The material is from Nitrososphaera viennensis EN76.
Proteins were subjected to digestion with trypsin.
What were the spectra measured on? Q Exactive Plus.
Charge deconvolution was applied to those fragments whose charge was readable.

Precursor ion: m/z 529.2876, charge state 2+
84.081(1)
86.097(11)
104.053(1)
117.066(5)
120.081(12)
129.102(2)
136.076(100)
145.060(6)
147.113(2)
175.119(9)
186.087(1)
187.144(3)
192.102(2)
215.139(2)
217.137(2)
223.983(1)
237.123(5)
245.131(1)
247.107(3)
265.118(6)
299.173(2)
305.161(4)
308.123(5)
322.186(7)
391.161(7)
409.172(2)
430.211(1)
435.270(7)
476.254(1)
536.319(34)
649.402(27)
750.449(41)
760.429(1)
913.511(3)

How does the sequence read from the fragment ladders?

Precursor m/z 529.2876, charge 2+, neutral mass 1056.561 Da.

y ladder, starting at 19.018 for water plus a proton, read from the C-terminus:
y1 175.119: +156.101 = R
y2 322.186: +147.067 = F
y3 435.270: +113.084 = L/I
y4 536.319: +101.049 = T
y5 649.402: +113.083 = L/I
y6 750.449: +101.047 = T
y7 913.511: +163.062 = Y
Whole peptide (MH+) minus the last y ion: 144.06 = a gap that fits G + S (order open)

Beginning at a proton (1.007), read the b ions from the N-terminus:
b2 145.060: +144.053 = a gap that fits G + S (order open)
b3 308.123: +163.063 = Y
b4 409.172: +101.049 = T

The steps fix <144.053>YTLTLFR, where a mass stands for residues that they leave open. I and L are not distinguished.

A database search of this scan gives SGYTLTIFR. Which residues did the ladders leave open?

144.053 Da is SG, whose residues add up to 144.053.
The peptide's calculated mass is 1056.560 Da.

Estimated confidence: 99%
Peaks accounted for: imm(L/I) at 86.097; a2 at 117.066; imm(F) at 120.081; imm(Y) at 136.076; b2 at 145.060; y1 at 175.119; int TL-CO at 187.144; int TL at 215.139; int YT-CO at 237.123; int YT-H2O at 247.107; int YT at 265.118; y2-NH3 at 305.161; b3 at 308.123; y2 at 322.186; b4-H2O at 391.161; b4 at 409.172; y3 at 435.270; y4 at 536.319; y5 at 649.402; y6 at 750.449; y7 at 913.511